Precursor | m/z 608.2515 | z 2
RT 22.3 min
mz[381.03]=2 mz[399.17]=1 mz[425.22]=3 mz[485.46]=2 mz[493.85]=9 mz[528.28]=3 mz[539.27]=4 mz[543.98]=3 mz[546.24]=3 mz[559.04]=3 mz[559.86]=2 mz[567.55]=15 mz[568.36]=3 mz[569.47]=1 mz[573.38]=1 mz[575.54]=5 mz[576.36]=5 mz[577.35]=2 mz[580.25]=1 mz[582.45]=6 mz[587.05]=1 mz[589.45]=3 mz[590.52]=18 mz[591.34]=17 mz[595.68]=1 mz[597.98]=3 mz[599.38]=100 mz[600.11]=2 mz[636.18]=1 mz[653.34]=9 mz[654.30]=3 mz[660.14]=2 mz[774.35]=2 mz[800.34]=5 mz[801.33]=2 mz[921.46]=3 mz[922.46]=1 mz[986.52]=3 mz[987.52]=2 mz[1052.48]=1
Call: QTWM(ox)NNM(ox)MK - 0.50; else QTWM(ox)NNMM(ox)K - 0.50
The fragments leave the site open.
From protein: DNA topoisomerase 2-beta (TOP2B, Q02880)
Location: 213-221
Explained peaks (top candidate):
| m/z | ion |
|---|---|
| 425.22 | y3 |
| 493.85 | y7^2+ |
| 539.27 | y4 |
| 546.24 | b4-17 |
| 599.38 | p-18^2+ |
| 653.34 | y5 |
| 654.30 | y5 isotope |
| 800.34 | y6 |
| 801.33 | y6 isotope |
| 921.46 | b7-17 |
| 922.46 | b7-17 isotope |
| 986.52 | y7 |
| 987.52 | y7 isotope |

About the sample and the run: The material is from Homo sapiens. Recorded for this sample: strain: HEK293 (protein source); material: recombinant deubiquitinated TOP2B protein, gel band; method: nano C18 LC-MS/MS, LTQ-Orbitrap Velos Pro, CID top-10. The proteins had been digested by trypsin. The spectra were recorded with CID fragmentation. Fragments were measured at unit resolution, so match them within 0.5 m/z.